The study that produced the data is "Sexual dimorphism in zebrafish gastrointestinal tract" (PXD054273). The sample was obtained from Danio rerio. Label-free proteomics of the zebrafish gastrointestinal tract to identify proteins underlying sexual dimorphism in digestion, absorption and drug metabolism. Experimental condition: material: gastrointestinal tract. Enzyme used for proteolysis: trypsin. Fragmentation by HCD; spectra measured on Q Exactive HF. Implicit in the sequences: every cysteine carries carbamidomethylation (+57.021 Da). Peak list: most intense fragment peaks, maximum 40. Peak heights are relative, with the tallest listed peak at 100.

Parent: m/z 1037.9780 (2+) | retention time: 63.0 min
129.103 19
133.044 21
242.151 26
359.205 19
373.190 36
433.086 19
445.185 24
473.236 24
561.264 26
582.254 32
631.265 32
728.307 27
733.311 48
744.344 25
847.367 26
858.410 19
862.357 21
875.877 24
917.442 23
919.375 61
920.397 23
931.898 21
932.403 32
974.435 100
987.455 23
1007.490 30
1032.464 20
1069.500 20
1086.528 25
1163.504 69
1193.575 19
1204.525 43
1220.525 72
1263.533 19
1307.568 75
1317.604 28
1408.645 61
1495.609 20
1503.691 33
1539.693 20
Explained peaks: y1-H2O at 129.103, imm(C(cam)) at 133.044, b3 at 373.190, y5 at 473.236, y15²⁺ at 931.898, y15²⁺ isotope at 932.403, y9 at 1007.490, y10 at 1193.575, y12 at 1408.645, y13 at 1539.693
Best match: LVCYMTNWSQYRPGN[+0.9840]GK (tentative, 40%); or something unlisted (tentative, 60%)
Neutral mass: 2073.941 Da